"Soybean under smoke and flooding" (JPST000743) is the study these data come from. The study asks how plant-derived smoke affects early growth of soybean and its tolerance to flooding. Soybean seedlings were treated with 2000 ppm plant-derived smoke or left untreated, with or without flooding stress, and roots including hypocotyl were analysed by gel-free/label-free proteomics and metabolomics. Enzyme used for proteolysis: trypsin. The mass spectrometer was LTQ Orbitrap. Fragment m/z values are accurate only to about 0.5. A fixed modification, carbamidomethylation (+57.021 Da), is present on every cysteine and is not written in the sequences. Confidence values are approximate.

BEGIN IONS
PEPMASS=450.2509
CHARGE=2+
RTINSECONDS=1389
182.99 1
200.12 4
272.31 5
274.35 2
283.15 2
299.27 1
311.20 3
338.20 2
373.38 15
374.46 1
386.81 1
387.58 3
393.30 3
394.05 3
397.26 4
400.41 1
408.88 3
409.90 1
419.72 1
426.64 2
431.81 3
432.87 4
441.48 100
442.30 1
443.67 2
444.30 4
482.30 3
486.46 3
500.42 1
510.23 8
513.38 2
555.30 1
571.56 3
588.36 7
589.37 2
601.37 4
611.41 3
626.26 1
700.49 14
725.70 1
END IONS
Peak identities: 272.31 y2+ | 373.38 y3+ | 486.46 y4+ | 601.37 y5+ | 397.26 b4-NH3+ | 510.23 b5-NH3+ | 611.41 b6-NH3+ | 441.48 prec-H2O++ | 374.46 y3+ M+1
Peptide call: QGLDITPR, probability 85%; QGLDLTPR, probability 15%
The I/L forms fit the peaks equally well.
Modifications: none
Precursor mass error: +0.0 ppm
Share of listed intensity explained: 63%
Order not fixed by the main ion series: Q1-L3, P7-R8